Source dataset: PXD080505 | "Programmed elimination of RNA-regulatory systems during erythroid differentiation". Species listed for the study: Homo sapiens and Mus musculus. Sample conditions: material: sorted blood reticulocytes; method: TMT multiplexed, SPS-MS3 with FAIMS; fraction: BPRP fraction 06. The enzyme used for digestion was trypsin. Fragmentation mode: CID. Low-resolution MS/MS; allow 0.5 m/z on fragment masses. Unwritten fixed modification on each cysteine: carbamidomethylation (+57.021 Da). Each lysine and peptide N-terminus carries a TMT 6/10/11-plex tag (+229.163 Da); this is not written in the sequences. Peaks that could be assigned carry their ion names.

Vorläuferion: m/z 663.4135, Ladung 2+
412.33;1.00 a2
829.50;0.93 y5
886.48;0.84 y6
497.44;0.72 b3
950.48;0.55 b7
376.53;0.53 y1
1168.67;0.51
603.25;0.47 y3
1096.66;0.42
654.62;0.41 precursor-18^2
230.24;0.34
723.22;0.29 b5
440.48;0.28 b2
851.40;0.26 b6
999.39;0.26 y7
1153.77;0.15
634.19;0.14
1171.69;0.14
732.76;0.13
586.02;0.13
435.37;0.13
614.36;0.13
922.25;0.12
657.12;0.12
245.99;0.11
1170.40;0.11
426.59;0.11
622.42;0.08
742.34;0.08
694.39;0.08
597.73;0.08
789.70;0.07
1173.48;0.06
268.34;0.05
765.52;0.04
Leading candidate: PIGPEQVK
Probability correct: 0.99
Also possible: none
PTMs: only the fixed ones; Chemical formula: C55[13C]8H106N12[15N]2O16; Calculated monoisotopic mass: 1324.8120 Da; Mass error: +0.3 ppm; Backbone bonds with an ion: 6 of 7; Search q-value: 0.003; Source protein: Monocarboxylate transporter 1 (Slc16a1, P53986); Protein positions: 197-204; Protein's organism: Mus musculus; Neutral mass: 1324.812 Da